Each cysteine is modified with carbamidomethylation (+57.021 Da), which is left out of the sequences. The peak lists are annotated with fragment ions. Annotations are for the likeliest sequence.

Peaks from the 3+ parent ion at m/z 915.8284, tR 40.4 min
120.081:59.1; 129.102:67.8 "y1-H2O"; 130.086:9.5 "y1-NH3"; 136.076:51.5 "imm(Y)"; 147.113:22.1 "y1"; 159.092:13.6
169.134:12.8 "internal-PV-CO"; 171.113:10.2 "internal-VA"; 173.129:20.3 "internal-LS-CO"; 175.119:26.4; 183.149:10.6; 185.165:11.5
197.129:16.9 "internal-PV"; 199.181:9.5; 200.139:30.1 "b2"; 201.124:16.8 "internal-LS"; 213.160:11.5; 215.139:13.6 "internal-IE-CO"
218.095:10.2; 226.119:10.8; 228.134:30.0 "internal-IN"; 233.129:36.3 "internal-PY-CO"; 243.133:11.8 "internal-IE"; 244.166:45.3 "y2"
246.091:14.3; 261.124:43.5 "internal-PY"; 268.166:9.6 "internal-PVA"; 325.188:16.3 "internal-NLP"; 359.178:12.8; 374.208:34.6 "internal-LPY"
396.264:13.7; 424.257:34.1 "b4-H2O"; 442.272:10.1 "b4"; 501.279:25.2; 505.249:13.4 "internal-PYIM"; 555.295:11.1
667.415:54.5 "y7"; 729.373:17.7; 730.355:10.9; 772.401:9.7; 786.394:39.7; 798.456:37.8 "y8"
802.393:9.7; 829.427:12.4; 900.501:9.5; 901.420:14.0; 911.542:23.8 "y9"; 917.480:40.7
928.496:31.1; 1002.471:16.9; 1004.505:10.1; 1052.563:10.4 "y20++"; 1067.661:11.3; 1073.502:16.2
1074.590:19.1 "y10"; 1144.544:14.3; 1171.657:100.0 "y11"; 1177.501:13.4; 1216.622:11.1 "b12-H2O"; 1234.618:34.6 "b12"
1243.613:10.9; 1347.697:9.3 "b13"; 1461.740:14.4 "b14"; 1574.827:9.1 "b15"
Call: AKIELSSSTSTEINLPYIMPVAGVPK
Estimated confidence: 99%
Matched intensity: 62%
Backbone bonds with an ion: 13 of 25
Order not fixed by the main ion series: A1-K2, I3-E4, L5-S6, S7-E12, P20-V24

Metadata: Digestion of the proteins employed trypsin. Instrument: Q Exactive HF, HCD.